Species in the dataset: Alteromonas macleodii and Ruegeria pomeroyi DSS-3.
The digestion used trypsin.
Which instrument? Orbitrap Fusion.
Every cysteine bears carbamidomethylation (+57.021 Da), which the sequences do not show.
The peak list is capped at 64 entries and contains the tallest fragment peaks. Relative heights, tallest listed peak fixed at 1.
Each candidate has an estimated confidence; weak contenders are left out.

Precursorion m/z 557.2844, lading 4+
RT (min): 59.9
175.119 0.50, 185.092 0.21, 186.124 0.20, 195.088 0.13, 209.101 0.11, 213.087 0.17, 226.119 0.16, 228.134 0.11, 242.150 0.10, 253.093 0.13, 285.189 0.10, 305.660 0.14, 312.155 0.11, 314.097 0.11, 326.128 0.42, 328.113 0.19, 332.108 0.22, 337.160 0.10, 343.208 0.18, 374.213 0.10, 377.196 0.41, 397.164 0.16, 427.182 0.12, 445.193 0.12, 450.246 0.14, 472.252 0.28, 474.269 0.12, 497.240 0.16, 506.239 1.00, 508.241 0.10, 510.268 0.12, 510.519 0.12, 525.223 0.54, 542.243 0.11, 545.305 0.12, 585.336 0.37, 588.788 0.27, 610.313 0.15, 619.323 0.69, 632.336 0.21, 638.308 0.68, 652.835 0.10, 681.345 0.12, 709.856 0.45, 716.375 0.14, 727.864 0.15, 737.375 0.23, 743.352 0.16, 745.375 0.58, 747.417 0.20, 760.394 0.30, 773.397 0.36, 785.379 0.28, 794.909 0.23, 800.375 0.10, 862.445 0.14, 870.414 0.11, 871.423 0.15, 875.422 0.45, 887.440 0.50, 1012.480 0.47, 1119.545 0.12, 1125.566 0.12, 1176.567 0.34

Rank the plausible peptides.
MGHAGAIVAGGKGGAEDKIEAMR - 99%

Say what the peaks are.
506.239: y4; 619.323: y5; 638.308: b7; 745.375: y15^2; 525.223: b6; 175.119: y1; 709.856: y14^2; 326.128: b3; 377.196: y3; 1176.567: y11; 588.788: y11^2; 794.909: y16^2; 737.375: b8; 747.417: y6; 186.124: internal GK; 397.164: b4; 610.313: a7; 862.445: y7; 195.088: internal GH; 681.345: y13^2; 510.519: y21^4+i; 510.268: y21^4; 1119.545: y10; 228.134: internal VAG; 337.160: internal HAGA; 374.213: y6^2; 242.150: internal GAI; 652.835: y12^2